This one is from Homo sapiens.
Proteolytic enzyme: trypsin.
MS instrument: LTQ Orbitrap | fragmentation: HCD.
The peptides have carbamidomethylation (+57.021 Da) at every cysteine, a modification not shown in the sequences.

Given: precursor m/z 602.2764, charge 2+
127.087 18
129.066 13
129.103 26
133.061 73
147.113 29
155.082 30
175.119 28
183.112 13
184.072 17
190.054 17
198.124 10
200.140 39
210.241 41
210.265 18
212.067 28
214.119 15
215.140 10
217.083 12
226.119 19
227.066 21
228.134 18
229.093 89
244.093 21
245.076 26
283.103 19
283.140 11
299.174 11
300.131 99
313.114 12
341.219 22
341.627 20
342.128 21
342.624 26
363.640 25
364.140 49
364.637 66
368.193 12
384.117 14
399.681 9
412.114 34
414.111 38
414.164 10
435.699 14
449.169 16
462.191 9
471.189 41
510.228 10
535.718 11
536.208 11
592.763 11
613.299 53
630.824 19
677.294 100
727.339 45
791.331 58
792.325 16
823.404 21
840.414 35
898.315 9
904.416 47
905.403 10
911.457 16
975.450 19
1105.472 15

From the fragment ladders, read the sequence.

Precursor neutral mass is 1202.538 Da (m/z 602.2764, charge state 2+).

Reading from the C-terminal end, the y series starts at water plus a proton (19.018):
y1 175.119: +156.101 = R
y ion 677.294: +502.175 = an open gap
y ion 791.331: +114.037 = N
y ion 904.416: +113.085 = L/I
y ion 975.450: +71.034 = A
Difference between MH+ and the last y ion: 228.10 = perhaps D + L/I, or E + V, or M + P, or N + N (order unknown)

b-ion series, N-terminus onward, starting at 1.007 (a proton):
b2 229.093: +228.086 = perhaps M + P, or N + N (order unknown)
b3 300.131: +71.038 = A

The steps fix <228.086>ALN<502.175>R, where a mass stands for residues that they leave open. L stands for leucine or isoleucine, which have the same mass.

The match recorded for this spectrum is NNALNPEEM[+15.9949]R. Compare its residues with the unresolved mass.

228.086: NN, 228.086 by calculation
502.175: PEEM[+15.9949], 502.173 by calculation
The peptide's calculated mass is 1202.535 Da.

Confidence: near certain
Fragment ions: 175.119 -> y1, 677.294 -> y5, 791.331 -> y6, 904.416 -> y7, 975.450 -> y8, 229.093 -> b2, 300.131 -> b3, 613.299 -> y5-CH4SO, 727.339 -> y6-CH4SO, 911.457 -> y8-CH4SO, 212.067 -> b2-NH3, 283.103 -> b3-NH3, 510.228 -> b5-NH3, 299.174 -> internal NAL